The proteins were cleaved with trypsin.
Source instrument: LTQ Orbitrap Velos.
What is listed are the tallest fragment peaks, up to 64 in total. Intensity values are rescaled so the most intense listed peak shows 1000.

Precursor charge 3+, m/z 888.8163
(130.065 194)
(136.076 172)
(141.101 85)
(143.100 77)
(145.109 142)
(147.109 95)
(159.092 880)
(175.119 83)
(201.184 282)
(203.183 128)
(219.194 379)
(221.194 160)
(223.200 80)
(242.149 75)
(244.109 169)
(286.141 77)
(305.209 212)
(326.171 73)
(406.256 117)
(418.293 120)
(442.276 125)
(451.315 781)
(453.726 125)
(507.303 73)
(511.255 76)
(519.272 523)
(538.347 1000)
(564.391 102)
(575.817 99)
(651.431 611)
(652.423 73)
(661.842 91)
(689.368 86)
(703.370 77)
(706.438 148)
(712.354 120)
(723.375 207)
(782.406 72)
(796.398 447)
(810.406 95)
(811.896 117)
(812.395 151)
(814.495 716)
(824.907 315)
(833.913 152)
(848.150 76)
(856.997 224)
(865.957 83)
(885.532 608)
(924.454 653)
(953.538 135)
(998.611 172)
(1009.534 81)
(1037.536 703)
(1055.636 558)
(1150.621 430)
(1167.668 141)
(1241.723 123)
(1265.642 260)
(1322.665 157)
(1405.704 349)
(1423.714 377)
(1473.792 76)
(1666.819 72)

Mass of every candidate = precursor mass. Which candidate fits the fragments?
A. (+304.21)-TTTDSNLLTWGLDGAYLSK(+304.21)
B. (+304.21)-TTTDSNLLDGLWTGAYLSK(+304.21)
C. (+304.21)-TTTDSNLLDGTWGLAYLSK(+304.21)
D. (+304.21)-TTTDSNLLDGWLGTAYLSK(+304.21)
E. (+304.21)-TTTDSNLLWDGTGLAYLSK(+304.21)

The answer is C. Matched b and y fragment ions: 12 for A, 14 for B, 19 for C, 14 for D and 15 for E.

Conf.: 0.99
Annotated peaks: imm(Y) (136.08), imm(W) (159.09), internal GLA (242.15), internal WG (244.11), tag ion (305.21), b1 (406.26), y1 (451.32), b2 (507.30), y2 (538.35), y3 (651.43), b4 (723.38), b5 (810.41), y4 (814.50), y5 (885.53), b6 (924.45), y6 (998.61), b7 (1037.54), y7 (1055.64), b8 (1150.62), y8 (1241.72), b9 (1265.64), b10 (1322.67), b11-H2O (1405.70), b11 (1423.71), b13 (1666.82)